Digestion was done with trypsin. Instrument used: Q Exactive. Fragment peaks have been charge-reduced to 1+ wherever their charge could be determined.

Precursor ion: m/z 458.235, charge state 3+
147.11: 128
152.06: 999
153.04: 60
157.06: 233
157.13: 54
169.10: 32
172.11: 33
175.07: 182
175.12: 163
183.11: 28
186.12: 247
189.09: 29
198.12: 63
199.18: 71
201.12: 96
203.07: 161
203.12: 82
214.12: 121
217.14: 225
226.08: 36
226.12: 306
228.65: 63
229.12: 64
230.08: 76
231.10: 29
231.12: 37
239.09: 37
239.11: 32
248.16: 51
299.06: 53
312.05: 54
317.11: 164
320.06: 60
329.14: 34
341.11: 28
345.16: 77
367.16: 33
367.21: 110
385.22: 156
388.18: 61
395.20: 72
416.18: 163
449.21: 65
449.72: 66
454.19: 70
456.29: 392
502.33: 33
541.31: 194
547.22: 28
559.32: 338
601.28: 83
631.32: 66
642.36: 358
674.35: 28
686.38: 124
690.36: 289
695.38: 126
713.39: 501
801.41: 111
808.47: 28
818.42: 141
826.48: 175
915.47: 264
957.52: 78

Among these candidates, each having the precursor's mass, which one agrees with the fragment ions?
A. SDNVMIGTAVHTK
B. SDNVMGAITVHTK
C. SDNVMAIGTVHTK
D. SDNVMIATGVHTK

D
Series b and y, matched ions: 10 for A, 9 for B, 10 for C and 12 for D.

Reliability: firm
Interpreted peaks: y1 (147.11), a2 (175.07), b2 (203.07), y2 (248.16), b3 (317.11), int DNV (329.14), int NVM (345.16), y3-H2O (367.21), y3 (385.22), a4 (388.18), int TGVH (395.20), b4 (416.18), y5 (541.31), b5 (547.22), y6 (642.36), y7-H2O (695.38), y7 (713.39), y8-H2O (808.47), y8 (826.48), y9 (957.52)